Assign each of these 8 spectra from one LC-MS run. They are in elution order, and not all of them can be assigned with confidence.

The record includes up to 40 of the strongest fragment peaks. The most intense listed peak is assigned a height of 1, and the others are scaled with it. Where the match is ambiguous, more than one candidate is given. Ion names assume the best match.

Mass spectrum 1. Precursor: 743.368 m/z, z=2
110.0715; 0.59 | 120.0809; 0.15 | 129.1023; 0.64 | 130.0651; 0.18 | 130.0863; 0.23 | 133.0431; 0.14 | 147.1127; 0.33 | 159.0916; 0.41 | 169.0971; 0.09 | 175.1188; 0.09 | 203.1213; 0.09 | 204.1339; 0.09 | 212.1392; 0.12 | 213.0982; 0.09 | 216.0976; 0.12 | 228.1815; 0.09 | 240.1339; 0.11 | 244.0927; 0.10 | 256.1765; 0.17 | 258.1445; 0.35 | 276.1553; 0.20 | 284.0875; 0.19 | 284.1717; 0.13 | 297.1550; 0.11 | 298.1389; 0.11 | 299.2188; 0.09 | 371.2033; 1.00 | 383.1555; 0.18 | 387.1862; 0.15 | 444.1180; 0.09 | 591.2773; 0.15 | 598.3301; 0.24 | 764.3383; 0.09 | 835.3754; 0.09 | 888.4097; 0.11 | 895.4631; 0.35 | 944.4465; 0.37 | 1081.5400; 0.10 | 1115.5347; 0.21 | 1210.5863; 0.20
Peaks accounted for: 371.20 is b3 | 129.10 is y1-H2O | 159.09 is W immonium | 895.46 is b9 | 258.14 is y2-H2O | 147.11 is y1 | 598.33 is b6 | 130.09 is y1-NH3 | 1115.53 is y10 | 1210.59 is b11 | 276.16 is y2 | 256.18 is b2 | 387.19 is y3-H2O | 591.28 is y4 | 888.41 is y7 | 298.14 is int PAE | 1081.54 is b10 | 169.10 is int PA | 228.18 is a2
First choice: RVN[+0.9840]GGLPAEWEEK
Probability correct: 99%
Cleavages seen: 7 of 12 | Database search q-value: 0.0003 | Taxon: Aliivibrio salmonicida | Order not shown by the fragments: R1-V2, G4-L6, P7-E9

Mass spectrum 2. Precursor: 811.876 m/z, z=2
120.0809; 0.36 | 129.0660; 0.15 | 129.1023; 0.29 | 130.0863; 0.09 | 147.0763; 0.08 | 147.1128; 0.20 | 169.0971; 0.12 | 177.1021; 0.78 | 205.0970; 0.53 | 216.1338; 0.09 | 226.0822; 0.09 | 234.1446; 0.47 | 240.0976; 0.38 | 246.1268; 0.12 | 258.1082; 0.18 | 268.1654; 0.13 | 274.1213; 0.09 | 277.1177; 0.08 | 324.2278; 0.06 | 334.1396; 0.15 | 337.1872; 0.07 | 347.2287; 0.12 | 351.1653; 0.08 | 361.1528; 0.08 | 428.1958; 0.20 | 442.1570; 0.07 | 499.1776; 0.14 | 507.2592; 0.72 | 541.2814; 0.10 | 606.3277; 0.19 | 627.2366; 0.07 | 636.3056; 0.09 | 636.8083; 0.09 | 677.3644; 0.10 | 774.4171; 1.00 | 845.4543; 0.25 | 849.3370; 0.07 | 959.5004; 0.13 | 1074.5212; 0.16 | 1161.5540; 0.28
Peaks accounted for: 774.42 is y7 | 177.10 is a2 | 507.26 is y4 | 205.10 is b2 | 234.14 is y2 | 240.10 is int EQ-H2O | 120.08 is F immonium | 129.10 is y1-H2O | 1161.55 is y11 | 845.45 is y8 | 428.20 is int PAVC[+57.0215] | 147.11 is y1 | 606.33 is y5 | 258.11 is int EQ | 1074.52 is y10 | 334.14 is b3 | 959.50 is y9 | 268.17 is int PAV | 246.13 is int C[+57.0215]I-CO | 347.23 is y3 | 169.10 is int AP | 677.36 is y6 | 541.28 is int PAVC[+57.0215]I | 636.31 is y12-H2O++ | 636.81 is y12-H2O++ M+1 | 274.12 is int C[+57.0215]I | 216.13 is y2-H2O | 130.09 is y1-NH3 | 361.15 is int C[+57.0215]IS | 277.12 is int FE | 849.34 is b8
First choice: GFEQSDNAPAVC[+57.0215]ISK
Probability correct: 99%
Cleavages seen: 13 of 14 | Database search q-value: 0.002 | Taxon: Aliivibrio salmonicida | Cleavage: one end was not made by the enzyme | Order not shown by the fragments: G1-F2

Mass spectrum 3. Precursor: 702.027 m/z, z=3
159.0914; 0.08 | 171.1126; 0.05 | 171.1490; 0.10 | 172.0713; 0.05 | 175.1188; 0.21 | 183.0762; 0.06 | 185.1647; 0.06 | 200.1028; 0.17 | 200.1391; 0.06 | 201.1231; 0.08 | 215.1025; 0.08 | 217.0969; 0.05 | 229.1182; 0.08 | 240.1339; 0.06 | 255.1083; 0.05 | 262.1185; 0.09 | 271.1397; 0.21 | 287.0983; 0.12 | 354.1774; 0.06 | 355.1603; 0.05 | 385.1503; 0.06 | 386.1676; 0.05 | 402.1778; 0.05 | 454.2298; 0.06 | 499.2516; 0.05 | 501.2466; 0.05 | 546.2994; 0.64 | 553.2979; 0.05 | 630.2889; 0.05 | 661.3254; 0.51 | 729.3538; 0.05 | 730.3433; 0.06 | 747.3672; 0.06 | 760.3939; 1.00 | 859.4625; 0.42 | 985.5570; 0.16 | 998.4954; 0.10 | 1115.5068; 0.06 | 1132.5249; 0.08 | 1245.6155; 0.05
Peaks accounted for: 760.39 is y7 | 546.30 is y5 | 661.33 is y6 | 859.46 is y8 | 175.12 is y1 | 287.10 is int DGN | 262.12 is b2 | 201.12 is int TV | 1132.52 is b11 | 229.12 is int VE | 215.10 is int VD | 747.37 is b7 | 1115.51 is b11-NH3 | 730.34 is b7-NH3 | 729.35 is b7-H2O | 630.29 is b6-H2O | 172.07 is int NG | 386.17 is int VDGN | 501.25 is b5-H2O | 402.18 is b4-H2O | 1245.62 is b12
First choice: FNGTVEVVDGNLVVN[+0.9840]GNTVR
Probability correct: 90%
Cleavages seen: 8 of 19 | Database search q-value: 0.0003 | Taxon: Aliivibrio salmonicida | Order not shown by the fragments: F1-N2, G3-V7, V8-N11, G16-V19

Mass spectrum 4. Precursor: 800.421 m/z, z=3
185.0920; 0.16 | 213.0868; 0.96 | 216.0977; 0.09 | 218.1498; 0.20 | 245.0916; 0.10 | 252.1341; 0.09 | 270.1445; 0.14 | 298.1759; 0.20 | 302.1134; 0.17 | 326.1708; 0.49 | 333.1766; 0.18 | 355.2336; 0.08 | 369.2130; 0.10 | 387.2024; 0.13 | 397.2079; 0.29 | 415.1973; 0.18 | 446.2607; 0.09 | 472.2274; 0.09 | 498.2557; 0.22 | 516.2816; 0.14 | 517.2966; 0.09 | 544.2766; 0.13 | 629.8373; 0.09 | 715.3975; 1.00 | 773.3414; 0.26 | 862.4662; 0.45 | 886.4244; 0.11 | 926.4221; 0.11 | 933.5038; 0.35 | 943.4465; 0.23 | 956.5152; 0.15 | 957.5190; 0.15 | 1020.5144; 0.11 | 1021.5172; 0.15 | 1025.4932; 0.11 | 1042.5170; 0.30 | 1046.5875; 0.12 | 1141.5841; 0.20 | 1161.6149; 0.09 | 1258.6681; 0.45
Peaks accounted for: 715.40 is y7 | 213.09 is int PD | 326.17 is int PDI | 862.47 is y8 | 1258.67 is y12 | 933.50 is y9 | 1042.52 is b11 | 397.21 is int PDIA | 773.34 is b8 | 943.45 is b10 | 498.26 is int PTAID | 1141.58 is b12 | 218.15 is y2 | 333.18 is y3 | 185.09 is int PD-CO | 270.14 is int PTA | 544.28 is int PDIAF | 1046.59 is y10 | 1025.49 is b11-NH3 | 886.42 is b9 | 926.42 is b10-NH3 | 446.26 is y4 | 252.13 is int PTA-H2O | 517.30 is y5 | 1161.61 is y11 | 629.84 is y12++
First choice: IN[+0.9840]GGSTQNLGVVPDIAFPTAIDAK
Probability correct: 80%
Alternative assignments: INGGSTQN[+0.9840]LGVVPDIAFPTAIDAK - 10%
Taxon: Aliivibrio salmonicida

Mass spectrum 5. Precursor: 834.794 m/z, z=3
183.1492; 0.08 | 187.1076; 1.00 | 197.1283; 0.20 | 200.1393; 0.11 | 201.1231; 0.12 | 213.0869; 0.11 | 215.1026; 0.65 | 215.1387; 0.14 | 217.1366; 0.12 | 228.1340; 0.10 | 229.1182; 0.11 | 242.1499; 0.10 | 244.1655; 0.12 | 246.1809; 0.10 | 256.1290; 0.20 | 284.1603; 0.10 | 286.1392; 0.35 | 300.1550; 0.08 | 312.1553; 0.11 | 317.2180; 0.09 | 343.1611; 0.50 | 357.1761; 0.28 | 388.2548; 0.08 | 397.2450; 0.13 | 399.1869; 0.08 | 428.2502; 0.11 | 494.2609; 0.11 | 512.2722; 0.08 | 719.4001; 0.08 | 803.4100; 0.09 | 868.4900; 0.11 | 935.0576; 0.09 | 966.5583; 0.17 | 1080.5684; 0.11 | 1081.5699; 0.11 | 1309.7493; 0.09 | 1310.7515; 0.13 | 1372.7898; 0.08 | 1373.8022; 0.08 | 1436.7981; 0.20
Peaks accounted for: 187.11 is a2 | 215.10 is b2 | 343.16 is b4 | 286.14 is b3 | 357.18 is int AGID | 197.13 is int PV | 1436.80 is y13 | 966.56 is y18++ | 397.25 is int PVSL | 201.12 is int SL | 213.09 is int DP | 868.49 is y16++ | 229.12 is int ID | 312.16 is int DPV | 246.18 is y2 | 284.16 is int PVS | 242.15 is int AGI | 228.13 is int VAG | 317.22 is y3 | 1373.80 is y13-CH4SO M+1 | 388.25 is y4 | 399.19 is int DPVS | 1372.79 is y13-CH4SO
First choice: DVAGIDPVSLVAFNK[+57.0215]VLM[+15.9949]TAAAVK
Probability correct: 35%

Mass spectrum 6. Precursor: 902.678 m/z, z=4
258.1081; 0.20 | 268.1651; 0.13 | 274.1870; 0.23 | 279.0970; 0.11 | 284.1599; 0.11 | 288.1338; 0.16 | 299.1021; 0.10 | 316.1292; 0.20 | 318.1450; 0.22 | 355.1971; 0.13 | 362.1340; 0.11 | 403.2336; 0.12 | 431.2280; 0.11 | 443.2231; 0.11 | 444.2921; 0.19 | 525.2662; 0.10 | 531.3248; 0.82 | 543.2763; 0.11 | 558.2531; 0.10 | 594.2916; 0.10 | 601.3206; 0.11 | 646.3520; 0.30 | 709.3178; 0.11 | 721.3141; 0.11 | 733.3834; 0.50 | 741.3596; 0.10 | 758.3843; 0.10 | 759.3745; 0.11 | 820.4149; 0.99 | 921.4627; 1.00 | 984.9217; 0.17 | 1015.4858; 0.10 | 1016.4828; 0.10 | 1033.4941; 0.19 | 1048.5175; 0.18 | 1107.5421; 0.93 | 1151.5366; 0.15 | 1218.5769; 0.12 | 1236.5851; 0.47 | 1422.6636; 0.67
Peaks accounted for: 921.46 is y9 | 820.41 is y8 | 1107.54 is y10 | 531.32 is y5 | 1422.66 is y12 | 733.38 is y7 | 1236.59 is y11 | 646.35 is y6 | 274.19 is y2 | 318.15 is int PYG | 258.11 is b3-H2O | 316.13 is int WE | 1033.49 is b11 | 444.29 is y4 | 288.13 is int WT | 268.17 is int PVA | 355.20 is int SPVA | 1218.58 is y11-H2O | 543.28 is b6 | 431.23 is int PYGI | 279.10 is int YD | 284.16 is int SPV | 709.32 is int PYGIYD | 1016.48 is b11-H2O M+1 | 594.29 is int PYGIY | 525.27 is b6-H2O | 1015.49 is b11-H2O
First choice: STSPVASFAANPYGIYDTAGNVWEWTSSDSGIVR as its M+2 isotope
Probability correct: 90%
Cleavages seen: 12 of 33 | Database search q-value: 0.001 | Taxon: Aliivibrio salmonicida | Order not shown by the fragments: S1-A6, S7-N11, P12-V22, G31-I32, V33-R34

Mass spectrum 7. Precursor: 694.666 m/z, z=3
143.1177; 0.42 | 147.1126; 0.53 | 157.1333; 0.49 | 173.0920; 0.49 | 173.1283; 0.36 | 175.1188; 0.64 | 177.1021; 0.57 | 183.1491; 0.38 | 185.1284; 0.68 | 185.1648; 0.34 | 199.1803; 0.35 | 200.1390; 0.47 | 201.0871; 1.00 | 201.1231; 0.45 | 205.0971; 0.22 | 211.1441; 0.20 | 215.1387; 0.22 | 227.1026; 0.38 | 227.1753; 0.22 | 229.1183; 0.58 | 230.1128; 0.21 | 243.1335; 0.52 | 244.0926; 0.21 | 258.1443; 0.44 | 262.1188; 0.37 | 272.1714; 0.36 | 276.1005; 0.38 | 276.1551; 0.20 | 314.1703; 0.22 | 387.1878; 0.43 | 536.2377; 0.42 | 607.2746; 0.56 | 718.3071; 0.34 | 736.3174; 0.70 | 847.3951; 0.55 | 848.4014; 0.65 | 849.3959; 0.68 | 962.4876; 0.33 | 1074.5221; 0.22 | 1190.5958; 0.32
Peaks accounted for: 201.09 is b2 | 736.32 is y6 | 849.40 is y7 | 607.27 is y5 | 147.11 is y1 | 173.09 is a2 | 258.14 is y2-H2O | 387.19 is y3-H2O | 536.24 is y4 | 718.31 is y6-H2O | 962.49 is y8 | 1190.60 is y10 | 314.17 is int IEA | 276.16 is y2
First choice: AEMSVM[+15.9949]QVVELIEAMEEK
Probability correct: 65%
Alternative assignments: AEM[+15.9949]SVMQVVELIEAMEEK - 30%
Taxon: Aliivibrio salmonicida

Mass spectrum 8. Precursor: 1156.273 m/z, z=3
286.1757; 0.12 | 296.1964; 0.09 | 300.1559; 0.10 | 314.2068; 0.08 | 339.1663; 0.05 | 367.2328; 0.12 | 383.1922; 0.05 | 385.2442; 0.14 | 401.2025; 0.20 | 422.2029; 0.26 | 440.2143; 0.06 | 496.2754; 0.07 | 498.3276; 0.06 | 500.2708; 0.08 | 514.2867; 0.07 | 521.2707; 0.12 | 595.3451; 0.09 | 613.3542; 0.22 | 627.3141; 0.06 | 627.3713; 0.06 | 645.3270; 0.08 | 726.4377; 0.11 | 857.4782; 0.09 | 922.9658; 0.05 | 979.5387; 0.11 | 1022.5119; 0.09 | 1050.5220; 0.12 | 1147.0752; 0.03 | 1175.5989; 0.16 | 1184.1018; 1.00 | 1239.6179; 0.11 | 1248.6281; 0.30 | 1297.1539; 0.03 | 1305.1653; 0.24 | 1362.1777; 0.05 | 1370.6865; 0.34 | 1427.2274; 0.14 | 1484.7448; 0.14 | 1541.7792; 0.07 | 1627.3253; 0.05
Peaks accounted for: 1184.10 is y22++ | 1370.69 is y25++ | 1248.63 is y23++ | 1305.17 is y24++ | 613.35 is b6 | 401.20 is int TALD | 1175.60 is y22-NH3++ | 1484.74 is y27++ | 1427.23 is y26++ | 385.24 is b4 | 286.18 is int TAL | 1050.52 is y19++ | 367.23 is b4-H2O | 1239.62 is y23-H2O++ | 979.54 is y8 | 726.44 is b7 | 300.16 is int ALD | 595.35 is b6-H2O | 857.48 is b8 | 296.20 is b3-H2O | 314.21 is b3 | 498.33 is b5 | 1627.33 is y30++ | 1362.18 is y25-NH3++ | 1147.08 is y21-NH3++
First choice: IVTALDIMLEGPLGGAAFNNEFGRPNLLGYFR as its M+1 isotope
Probability correct: 90%
Cleavages seen: 11 of 31 | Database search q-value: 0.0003 | Taxon: Aliivibrio salmonicida | Order not shown by the fragments: I1-V2, G11-L13, G14-R24, P25-R32

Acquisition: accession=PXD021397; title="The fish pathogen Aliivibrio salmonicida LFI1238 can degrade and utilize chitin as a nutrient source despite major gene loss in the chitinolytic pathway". The sample was sourced from Aliivibrio salmonicida LFI1238. The sample: strain: LFI1238; medium: minimal medium with 1% beta-chitin as sole carbon source; time: mid-exponential phase. The peptides come from proteins digested with trypsin. Instrument and fragmentation method: Q Exactive, HCD.